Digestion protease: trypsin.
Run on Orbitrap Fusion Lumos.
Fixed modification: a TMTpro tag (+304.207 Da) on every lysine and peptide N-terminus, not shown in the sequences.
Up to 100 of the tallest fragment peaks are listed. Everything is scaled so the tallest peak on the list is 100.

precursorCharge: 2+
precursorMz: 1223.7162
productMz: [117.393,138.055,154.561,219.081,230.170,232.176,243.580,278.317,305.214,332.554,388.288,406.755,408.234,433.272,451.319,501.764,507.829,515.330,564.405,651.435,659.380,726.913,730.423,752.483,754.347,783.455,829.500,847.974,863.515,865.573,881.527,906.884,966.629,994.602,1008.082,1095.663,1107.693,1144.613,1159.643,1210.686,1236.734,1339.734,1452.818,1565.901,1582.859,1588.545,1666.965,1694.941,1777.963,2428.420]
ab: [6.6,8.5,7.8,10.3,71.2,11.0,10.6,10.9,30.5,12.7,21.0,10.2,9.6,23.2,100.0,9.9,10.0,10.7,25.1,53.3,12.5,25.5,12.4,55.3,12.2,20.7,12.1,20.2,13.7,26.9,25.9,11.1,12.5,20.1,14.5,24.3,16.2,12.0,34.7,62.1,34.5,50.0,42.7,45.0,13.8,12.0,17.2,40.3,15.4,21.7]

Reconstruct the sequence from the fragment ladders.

Converting the precursor at m/z 1223.7162 (2+) to neutral mass gives 2445.418 Da.

y-ion ladder, read starting at the C-terminus, from H2O plus a proton (19.018):
y1 451.319: +432.301 = K(+304.21)
y2 564.405: +113.086 = L/I
y3 651.435: +87.030 = S
y4 752.483: +101.048 = T
y5 881.527: +129.044 = E
y6 994.602: +113.075 = L/I
y7 1107.693: +113.091 = L/I
y8 1236.734: +129.041 = E
Whole peptide (MH+) minus the last y ion: 1209.69 = an unresolved gap

Take a proton (1.007) as the start and read the b series from the N-terminus:
b1 433.272: +432.265 = Q with the terminal +304.21
b2 865.573: +432.301 = K(+304.21)
b3 966.629: +101.056 = T
b4 1095.663: +129.034 = E
b5 1210.686: +115.023 = D
b6 1339.734: +129.048 = E
b7 1452.818: +113.084 = L/I
b8 1565.901: +113.083 = L/I
b9 1694.941: +129.040 = E

The peptide assignment is QKTEDELLETSLK, for which the calculated mass is 2445.415 Da. Note that the steps do not separate L from I.

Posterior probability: 99%
Fragment matches: 305.214: cleaved tag | 433.272: b1 | 451.319: y1 | 564.405: y2 | 651.435: y3 | 726.913: b7^2+ | 752.483: y4 | 783.455: b8^2+ | 847.974: b9^2+ | 863.515: y5-18 | 865.573: b2 | 881.527: y5 | 966.629: b3 | 994.602: y6 | 1095.663: b4 | 1107.693: y7 | 1210.686: b5 | 1236.734: y8 | 1339.734: b6 | 1452.818: b7 | 1565.901: b8 | 1694.941: b9